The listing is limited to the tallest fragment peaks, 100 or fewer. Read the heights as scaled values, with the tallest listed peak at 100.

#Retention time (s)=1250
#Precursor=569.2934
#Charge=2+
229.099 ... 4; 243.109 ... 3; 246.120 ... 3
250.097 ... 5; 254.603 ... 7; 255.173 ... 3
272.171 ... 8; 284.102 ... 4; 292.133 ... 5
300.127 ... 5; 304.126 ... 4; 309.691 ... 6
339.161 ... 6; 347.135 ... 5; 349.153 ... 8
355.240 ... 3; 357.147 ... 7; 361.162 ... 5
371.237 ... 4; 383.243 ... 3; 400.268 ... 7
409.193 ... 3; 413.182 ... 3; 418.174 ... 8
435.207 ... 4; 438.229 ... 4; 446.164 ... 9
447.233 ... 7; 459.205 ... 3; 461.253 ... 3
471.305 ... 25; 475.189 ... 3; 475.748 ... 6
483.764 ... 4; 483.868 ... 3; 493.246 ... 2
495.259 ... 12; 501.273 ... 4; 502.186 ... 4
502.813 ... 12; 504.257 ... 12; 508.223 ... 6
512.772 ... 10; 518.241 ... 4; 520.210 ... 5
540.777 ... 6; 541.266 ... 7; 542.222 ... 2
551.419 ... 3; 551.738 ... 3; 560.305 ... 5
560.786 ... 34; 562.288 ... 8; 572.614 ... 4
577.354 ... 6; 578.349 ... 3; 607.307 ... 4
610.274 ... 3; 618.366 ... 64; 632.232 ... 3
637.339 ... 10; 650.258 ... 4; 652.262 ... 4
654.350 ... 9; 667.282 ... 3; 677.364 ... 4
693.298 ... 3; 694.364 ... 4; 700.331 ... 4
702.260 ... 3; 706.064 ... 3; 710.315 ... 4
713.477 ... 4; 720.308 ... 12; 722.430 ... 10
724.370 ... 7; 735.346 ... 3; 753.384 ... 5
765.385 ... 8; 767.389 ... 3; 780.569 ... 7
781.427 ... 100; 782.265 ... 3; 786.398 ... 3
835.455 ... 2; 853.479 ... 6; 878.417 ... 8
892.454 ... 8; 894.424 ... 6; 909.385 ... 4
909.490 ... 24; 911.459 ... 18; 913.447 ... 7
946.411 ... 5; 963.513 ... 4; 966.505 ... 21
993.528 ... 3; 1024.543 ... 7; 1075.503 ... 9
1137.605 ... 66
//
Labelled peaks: y2 (272.171), y3 (400.268), y4 (471.305), y5 (618.366), y5++ (309.691), y6 (781.427), y7 (909.490), y8 (966.505), y8++ (483.764), y10++ (540.777), b5 (357.147), b6 (520.210), b7 (667.282), y3-NH3 (383.243), y7-NH3 (892.454), b7-NH3 (650.258), b8-H2O (720.308), precursor-NH3++ (560.786), int GGQ (243.109), int GGGQ (300.127)
Possible identities: {"GGGGQYFAKPR": "99%"}
Explained intensity: 42% | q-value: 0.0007 | Neutral mass: 1136.572 Da

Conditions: Taxon: Homo sapiens. Proteins were digested with trypsin. MS/MS acquired on timsTOF Pro 2.